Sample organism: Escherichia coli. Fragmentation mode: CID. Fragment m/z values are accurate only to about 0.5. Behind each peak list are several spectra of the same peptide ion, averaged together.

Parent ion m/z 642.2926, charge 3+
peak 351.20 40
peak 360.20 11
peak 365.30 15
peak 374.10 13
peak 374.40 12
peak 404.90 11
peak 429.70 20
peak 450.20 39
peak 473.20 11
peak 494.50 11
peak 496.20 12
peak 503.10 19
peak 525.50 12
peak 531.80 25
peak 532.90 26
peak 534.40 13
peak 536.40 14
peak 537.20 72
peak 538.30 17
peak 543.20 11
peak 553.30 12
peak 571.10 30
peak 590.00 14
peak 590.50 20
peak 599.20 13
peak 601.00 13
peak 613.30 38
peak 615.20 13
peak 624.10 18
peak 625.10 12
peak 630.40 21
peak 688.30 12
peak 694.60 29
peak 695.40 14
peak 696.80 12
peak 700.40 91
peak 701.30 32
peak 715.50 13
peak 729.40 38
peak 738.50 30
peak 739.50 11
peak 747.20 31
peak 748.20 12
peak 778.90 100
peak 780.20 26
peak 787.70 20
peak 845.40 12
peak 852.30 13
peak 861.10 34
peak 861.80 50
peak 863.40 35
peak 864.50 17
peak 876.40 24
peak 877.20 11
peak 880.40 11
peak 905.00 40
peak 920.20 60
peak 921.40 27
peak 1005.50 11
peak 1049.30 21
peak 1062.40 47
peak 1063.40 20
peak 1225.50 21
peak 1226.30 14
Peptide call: M(+15.99)DAAQLTEEGYYSVFGK
Match confidence: near certain
Modifications: oxidation on M1 | Calculated mass: 1923.8560 Da | Intensity explained: 65% | Protein's organism: Escherichia coli
Labelled peaks:
351.20  y3
404.90  b4
429.70  b8-18^2
450.20  y4
503.10  b9^2
525.50  y9^2
531.80  b10^2
537.20  y5
538.30  y5 13C
590.00  y10^2
613.30  b11^2
694.60  b12^2
696.80  y12^2
700.40  y6
701.30  y6 13C
729.40  b13-18^2 or b7-18
738.50  b13^2
747.20  b7
748.20  b7 13C
778.90  b14-18^2
845.40  y7-18
861.80  b15^2
863.40  y7
864.50  y7 13C
876.40  b8
920.20  y8
1005.50  b9
1049.30  y9
1062.40  b10
1063.40  b10 13C
1225.50  b11
1226.30  b11 13C